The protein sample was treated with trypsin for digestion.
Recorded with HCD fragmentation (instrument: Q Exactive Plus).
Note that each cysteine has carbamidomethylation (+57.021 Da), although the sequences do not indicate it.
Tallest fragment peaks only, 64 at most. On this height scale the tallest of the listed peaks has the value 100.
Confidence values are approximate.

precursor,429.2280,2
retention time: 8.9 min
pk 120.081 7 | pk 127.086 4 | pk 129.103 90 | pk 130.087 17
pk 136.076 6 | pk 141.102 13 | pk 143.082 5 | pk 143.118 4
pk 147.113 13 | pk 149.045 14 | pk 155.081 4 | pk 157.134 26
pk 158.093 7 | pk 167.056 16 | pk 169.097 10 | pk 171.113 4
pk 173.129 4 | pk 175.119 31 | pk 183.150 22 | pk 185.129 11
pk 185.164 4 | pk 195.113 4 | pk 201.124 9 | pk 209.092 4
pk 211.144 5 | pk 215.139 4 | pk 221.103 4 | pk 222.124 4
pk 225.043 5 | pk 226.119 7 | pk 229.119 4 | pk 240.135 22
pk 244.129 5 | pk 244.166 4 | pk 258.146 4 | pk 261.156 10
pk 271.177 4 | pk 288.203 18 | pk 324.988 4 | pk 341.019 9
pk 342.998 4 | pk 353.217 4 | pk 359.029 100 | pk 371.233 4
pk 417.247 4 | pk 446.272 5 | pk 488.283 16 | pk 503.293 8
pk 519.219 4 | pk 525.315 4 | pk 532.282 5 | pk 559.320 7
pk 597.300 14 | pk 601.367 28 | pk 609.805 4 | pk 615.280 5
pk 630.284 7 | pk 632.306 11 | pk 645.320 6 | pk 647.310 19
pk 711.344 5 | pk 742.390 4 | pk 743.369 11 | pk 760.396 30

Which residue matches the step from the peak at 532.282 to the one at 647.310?
The gap is 115.028, which matches aspartate (D), residue mass 115.027.

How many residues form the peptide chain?
7 residues long.

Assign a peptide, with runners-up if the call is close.
PLDRDNK
Conf.: 98%

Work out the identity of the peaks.
129.10 y1-H2O, 130.09 y1-NH3, 147.11 y1, 183.15 a2, 211.14 b2, 244.13 y2-NH3, 261.16 y2, 532.28 y4, 597.30 b5, 630.28 y5-NH3, 647.31 y5, 711.34 b6, 742.39 y6-H2O, 743.37 y6-NH3, 760.40 y6

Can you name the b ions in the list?
b2, b5 and b6.